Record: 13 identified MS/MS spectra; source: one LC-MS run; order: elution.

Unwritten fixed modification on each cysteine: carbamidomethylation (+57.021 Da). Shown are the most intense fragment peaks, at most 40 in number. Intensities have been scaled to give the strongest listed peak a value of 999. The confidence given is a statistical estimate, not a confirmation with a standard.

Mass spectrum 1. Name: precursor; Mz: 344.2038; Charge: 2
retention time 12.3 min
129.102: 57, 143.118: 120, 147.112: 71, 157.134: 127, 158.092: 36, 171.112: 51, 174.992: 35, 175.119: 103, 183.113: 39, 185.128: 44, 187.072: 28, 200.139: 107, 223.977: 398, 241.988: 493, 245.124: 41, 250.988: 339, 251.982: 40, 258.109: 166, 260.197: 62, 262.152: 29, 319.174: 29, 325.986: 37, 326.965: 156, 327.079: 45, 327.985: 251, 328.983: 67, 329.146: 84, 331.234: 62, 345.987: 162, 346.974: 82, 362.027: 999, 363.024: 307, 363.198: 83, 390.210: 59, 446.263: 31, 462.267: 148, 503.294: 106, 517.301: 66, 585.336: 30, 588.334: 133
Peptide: VAADALK, highly likely
Error: -4.7 ppm
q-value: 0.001
Organism: Vibrio cholerae
Peak labels:
129.102 → y1-H2O
143.118 → a2
147.112 → y1
171.112 → b2
260.197 → y2
331.234 → y3
446.263 → y4
517.301 → y5
588.334 → y6

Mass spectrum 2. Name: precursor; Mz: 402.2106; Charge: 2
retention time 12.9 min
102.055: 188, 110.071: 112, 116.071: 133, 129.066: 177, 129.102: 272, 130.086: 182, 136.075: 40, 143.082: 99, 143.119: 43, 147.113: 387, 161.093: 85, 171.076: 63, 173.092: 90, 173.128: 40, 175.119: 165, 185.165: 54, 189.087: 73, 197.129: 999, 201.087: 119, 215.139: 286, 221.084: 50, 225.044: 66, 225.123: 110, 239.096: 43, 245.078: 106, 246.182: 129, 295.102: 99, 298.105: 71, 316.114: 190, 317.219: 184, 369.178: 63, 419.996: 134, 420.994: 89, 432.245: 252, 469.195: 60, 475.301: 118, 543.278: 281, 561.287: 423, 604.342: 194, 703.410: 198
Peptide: EIEDAVK, almost certain
Error: -0.7 ppm
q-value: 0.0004
Organism: Vibrio cholerae
Peak labels:
102.055 → a1
129.102 → y1-H2O
130.086 → y1-NH3
147.113 → y1
215.139 → a2
225.123 → b2-H2O
246.182 → y2
298.105 → EDA-H2O internal
316.114 → EDA internal
317.219 → y3
432.245 → y4
469.195 → b4-H2O
543.278 → y5-H2O
561.287 → y5

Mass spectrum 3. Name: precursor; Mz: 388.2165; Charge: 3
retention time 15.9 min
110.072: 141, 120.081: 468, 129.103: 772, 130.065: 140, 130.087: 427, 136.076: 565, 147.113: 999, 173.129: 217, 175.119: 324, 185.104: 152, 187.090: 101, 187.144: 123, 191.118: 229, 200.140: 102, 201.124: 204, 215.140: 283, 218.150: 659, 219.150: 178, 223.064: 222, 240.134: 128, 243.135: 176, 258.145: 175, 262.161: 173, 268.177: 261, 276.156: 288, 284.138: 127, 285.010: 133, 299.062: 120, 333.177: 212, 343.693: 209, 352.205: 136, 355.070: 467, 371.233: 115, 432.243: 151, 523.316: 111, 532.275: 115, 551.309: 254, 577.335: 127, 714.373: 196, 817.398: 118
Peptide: KRPWYVDAK, almost certain
Error: -1.6 ppm
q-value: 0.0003
Organism: Vibrio cholerae
Peak labels:
129.103 → y1-H2O
130.087 → y1-NH3
136.076 → immonium Y
147.113 → y1
200.140 → y2-H2O
201.124 → y2-NH3
218.150 → y2
268.177 → b2-NH3
276.156 → b4-NH3++
284.138 → PW internal
333.177 → y3
432.243 → y4
551.309 → b4-NH3
714.373 → b5-NH3

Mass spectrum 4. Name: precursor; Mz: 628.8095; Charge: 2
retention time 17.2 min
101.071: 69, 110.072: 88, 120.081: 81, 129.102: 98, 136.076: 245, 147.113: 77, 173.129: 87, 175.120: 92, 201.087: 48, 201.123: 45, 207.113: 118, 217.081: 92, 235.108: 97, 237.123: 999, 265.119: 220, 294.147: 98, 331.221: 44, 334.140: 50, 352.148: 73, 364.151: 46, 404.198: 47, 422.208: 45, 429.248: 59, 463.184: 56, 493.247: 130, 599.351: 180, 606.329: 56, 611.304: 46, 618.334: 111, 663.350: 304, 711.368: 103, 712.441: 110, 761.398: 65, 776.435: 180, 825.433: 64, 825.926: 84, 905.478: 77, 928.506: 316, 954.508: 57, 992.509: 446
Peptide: TYSELGLAQM[+15.9949]K, highly likely
Error: -5.9 ppm
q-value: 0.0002
Organism: Vibrio cholerae
Peak labels:
101.071 → immonium Q
129.102 → y1-H2O
136.076 → immonium Y
147.113 → y1
217.081 → SE internal
237.123 → a2
265.119 → b2
294.147 → y2
334.140 → b3-H2O
352.148 → b3
404.198 → y3-H2O
422.208 → y3
429.248 → y4-CH4SO
463.184 → b4-H2O
493.247 → y4
599.351 → y6-CH4SO
606.329 → y5
663.350 → y6
712.441 → y7-CH4SO
776.435 → y7
905.478 → y8
928.506 → y9-CH4SO
992.509 → y9

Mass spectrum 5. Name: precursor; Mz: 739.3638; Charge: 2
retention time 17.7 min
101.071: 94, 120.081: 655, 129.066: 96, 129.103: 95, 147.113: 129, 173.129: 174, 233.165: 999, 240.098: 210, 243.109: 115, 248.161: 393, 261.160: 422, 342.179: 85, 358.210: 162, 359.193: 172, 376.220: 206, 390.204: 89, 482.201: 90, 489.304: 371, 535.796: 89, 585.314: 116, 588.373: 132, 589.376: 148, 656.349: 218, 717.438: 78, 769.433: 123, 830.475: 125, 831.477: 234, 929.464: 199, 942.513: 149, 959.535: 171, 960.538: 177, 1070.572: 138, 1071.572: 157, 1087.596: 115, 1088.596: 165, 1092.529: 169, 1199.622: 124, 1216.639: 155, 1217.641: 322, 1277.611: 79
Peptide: SIGQYCIAAGNPAR, highly likely
Error: -0.9 ppm
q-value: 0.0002
Organism: Vibrio cholerae
Peak labels:
101.071 → immonium Q
173.129 → a2
585.314 → y6
656.349 → y7
769.433 → y8
929.464 → y9
1092.529 → y10
1277.611 → y12
Apparently also in the isolation window: FLEQQNQVLQTK (2+, m/z 738.40): y1 147.113, y2 248.161, b2 261.160, y3 376.220, b3 390.204, y4 489.304, y5 588.373, y7 830.475

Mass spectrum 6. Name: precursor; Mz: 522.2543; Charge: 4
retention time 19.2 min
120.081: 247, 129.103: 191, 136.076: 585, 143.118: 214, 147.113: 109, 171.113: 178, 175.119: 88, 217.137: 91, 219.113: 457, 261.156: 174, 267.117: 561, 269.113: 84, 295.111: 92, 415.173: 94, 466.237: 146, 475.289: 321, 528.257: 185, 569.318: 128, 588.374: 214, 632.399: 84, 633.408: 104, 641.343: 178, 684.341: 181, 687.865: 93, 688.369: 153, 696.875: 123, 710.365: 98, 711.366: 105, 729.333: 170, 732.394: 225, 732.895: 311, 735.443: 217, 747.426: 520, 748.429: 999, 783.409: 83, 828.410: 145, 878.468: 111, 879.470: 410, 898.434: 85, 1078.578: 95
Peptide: YHNIIIM[+15.9949]TDADVDGSHIR, highly likely
Error: -3.3 ppm
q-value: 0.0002
Organism: Vibrio cholerae
Peak labels:
136.076 → immonium Y
175.119 → y1
415.173 → b3
528.257 → b4
569.318 → y5
641.343 → b5
684.341 → y6
783.409 → y7
898.434 → y8
Apparently also in the isolation window: VAEGKDEVFITLNK (3+, m/z 521.62): y1 147.113, b2 171.113, y2 261.156, y4 475.289, y5 588.374, y6 735.443, b8 828.410, y9 1078.578

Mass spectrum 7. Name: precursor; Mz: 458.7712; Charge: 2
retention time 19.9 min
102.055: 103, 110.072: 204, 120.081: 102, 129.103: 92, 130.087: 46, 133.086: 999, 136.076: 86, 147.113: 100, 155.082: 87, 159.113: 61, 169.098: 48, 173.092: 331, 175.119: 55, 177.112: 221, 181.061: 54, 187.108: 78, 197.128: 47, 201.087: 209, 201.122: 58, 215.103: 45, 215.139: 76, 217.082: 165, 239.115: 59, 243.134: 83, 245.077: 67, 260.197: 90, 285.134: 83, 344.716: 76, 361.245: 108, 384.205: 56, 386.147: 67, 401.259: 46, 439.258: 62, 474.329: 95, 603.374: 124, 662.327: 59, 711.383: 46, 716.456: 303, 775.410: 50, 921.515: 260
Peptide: AELEITLK, almost certain
Error: +0.2 ppm
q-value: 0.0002
Organism: Vibrio cholerae
Peak labels:
102.055 → immonium E
129.103 → y1-H2O
130.087 → y1-NH3
147.113 → y1
173.092 → a2
201.087 → b2
260.197 → y2
361.245 → y3
474.329 → y4
603.374 → y5
716.456 → y6

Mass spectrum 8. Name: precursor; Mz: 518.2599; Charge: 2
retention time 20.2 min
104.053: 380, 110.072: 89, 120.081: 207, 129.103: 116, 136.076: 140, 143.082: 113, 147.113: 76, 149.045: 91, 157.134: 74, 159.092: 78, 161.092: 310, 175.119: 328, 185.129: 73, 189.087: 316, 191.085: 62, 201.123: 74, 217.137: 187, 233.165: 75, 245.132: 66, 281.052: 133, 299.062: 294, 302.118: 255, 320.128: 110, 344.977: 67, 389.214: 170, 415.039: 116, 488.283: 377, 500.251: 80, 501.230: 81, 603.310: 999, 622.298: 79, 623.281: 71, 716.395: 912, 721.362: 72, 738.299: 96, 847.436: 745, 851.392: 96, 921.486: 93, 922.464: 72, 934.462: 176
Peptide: TSMLDVVDR, almost certain
Error: -1.3 ppm
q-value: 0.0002
Organism: Vibrio cholerae
Peak labels:
104.053 → immonium M
161.092 → a2
175.119 → y1
189.087 → b2
217.137 → ML-CO internal
245.132 → ML internal
302.118 → b3-H2O
320.128 → b3
389.214 → y3
488.283 → y4
603.310 → y5
716.395 → y6
847.436 → y7
934.462 → y8

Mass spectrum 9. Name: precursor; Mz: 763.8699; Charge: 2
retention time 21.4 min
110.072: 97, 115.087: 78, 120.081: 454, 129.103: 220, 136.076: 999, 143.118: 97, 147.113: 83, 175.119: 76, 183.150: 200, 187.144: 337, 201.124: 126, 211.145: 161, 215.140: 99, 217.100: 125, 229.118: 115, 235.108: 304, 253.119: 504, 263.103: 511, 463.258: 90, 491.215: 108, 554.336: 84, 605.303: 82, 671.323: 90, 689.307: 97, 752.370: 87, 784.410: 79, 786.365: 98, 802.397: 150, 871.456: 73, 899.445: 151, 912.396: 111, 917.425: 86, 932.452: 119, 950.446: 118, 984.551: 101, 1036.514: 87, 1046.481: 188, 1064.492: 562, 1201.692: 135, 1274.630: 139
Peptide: FDIDTEKTNPLYA, highly likely
Error: -3.1 ppm
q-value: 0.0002
Organism: Vibrio cholerae
Peak labels:
120.081 → immonium F
136.076 → immonium Y
183.150 → PL-CO internal
201.124 → DI-CO internal
211.145 → PL internal
229.118 → DI internal
235.108 → a2
253.119 → y2
263.103 → b2
463.258 → y4
491.215 → b4
950.446 → b8
1046.481 → b9-H2O
1064.492 → b9
1274.630 → b11

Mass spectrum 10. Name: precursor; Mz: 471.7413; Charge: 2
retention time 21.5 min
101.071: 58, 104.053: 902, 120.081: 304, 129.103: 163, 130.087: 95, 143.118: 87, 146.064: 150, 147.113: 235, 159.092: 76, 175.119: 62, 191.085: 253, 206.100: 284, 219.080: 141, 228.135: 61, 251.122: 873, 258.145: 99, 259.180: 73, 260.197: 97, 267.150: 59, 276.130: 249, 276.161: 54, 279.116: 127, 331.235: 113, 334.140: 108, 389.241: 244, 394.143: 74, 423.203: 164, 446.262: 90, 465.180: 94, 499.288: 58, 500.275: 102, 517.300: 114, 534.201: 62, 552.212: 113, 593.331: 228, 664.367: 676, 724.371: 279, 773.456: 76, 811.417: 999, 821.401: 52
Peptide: MFFQIEK, almost certain
Error: -0.0 ppm
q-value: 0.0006
Organism: Vibrio cholerae
Peak labels:
101.071 → immonium Q
104.053 → immonium M
120.081 → immonium F
129.103 → y1-H2O
130.087 → y1-NH3
147.113 → y1
251.122 → a2
258.145 → y2-H2O
279.116 → b2
389.241 → y3
423.203 → FFQ internal
499.288 → y4-H2O
500.275 → y4-NH3
517.300 → y4
664.367 → y5

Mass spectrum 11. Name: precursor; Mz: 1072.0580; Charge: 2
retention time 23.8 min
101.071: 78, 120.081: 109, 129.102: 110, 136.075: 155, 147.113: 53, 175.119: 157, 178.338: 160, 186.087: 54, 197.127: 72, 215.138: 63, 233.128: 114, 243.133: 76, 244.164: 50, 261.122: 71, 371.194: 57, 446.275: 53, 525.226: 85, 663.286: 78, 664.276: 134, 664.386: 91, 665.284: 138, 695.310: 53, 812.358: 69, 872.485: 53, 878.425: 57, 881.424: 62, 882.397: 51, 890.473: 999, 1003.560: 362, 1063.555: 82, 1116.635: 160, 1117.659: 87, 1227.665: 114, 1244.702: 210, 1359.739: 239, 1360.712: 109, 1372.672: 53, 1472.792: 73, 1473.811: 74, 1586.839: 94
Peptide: IEQGENLDQLLPEAFATVR, almost certain
Error: +2.7 ppm
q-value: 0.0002
Organism: Vibrio cholerae
Peak labels:
101.071 → immonium Q
120.081 → immonium F
175.119 → y1
186.087 → QG internal
215.138 → a2
243.133 → b2
371.194 → b3
446.275 → y4
664.386 → y6
882.397 → b8-NH3
890.473 → y8
1003.560 → y9
1063.555 → precursor-NH3++
1116.635 → y10
1227.665 → y11-NH3
1244.702 → y11
1359.739 → y12
1472.792 → y13
1586.839 → y14

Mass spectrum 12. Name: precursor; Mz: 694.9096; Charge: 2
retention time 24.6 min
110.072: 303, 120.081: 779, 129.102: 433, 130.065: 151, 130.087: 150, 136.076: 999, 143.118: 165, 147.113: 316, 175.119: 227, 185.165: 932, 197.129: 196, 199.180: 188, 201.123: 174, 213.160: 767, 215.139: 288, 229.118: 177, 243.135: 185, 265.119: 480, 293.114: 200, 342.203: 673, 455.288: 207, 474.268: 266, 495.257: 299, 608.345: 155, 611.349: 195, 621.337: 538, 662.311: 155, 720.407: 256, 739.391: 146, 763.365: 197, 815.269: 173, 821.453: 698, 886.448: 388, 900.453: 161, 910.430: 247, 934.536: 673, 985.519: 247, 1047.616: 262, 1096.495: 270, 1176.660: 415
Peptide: LVEILTVFGAAQK, almost certain
Error: -2.1 ppm
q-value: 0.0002
Organism: Vibrio cholerae
Peak labels:
120.081 → immonium F
129.102 → y1-H2O
130.087 → y1-NH3
147.113 → y1
185.165 → a2
197.129 → LT-H2O internal
201.123 → TV internal
213.160 → b2
215.139 → LT internal
229.118 → VE internal
243.135 → EI internal
342.203 → b3
455.288 → b4
474.268 → y5
621.337 → y6
720.407 → y7
821.453 → y8
934.536 → y9
1047.616 → y10
1176.660 → y11

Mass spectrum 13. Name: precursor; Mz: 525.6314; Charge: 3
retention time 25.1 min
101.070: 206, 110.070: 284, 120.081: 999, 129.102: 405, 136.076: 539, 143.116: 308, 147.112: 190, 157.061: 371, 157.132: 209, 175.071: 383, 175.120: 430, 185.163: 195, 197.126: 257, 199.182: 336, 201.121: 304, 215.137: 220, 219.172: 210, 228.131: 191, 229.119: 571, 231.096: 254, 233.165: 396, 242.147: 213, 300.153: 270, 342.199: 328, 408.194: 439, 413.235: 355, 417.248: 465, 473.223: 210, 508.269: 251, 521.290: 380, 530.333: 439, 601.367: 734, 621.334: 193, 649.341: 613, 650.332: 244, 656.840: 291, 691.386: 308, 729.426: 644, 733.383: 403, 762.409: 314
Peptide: FLTEEIIQAIIER, almost certain
Error: +0.5 ppm
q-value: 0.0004
Organism: Vibrio cholerae
Peak labels:
101.070 → immonium Q
120.081 → immonium F
175.120 → y1
233.165 → a2
417.248 → y3
473.223 → LTEE internal
530.333 → y4
601.367 → y5
729.426 → y6
733.383 → b6

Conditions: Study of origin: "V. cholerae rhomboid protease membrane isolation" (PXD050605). Origin (species): Vibrio cholerae O1 biovar El Tor str. N16961. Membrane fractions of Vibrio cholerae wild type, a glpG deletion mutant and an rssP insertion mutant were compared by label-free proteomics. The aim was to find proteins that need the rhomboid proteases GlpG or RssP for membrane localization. Sample details: strain: N16961; material: membrane fraction; fraction: gel band 10. The protein sample was treated with trypsin for digestion. The data come from Orbitrap Fusion Lumos.